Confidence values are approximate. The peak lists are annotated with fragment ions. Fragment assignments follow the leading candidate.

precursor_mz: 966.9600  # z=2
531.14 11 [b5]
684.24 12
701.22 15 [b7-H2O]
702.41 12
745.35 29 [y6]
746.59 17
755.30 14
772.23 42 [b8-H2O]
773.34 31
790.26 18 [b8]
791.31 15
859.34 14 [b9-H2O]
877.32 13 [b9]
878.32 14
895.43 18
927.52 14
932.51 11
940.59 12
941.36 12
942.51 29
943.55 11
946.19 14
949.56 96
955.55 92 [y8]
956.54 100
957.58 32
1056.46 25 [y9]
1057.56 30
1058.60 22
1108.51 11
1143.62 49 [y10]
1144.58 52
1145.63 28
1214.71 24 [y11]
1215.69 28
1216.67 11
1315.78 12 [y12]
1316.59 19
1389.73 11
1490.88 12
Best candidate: [+57.0215]-SPSDSSTASTPIAEQIER - 35%
Precursor neutral mass: 1931.905 Da

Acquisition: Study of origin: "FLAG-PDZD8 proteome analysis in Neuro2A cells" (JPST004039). Sample from Mus musculus. Experimental condition: strain: Neuro2A; material: cells; extract: anti-FLAG immunoprecipitate. Digest: trypsin. Spectra from LTQ Orbitrap. The fragment scans are low resolution (about ±0.5 m/z).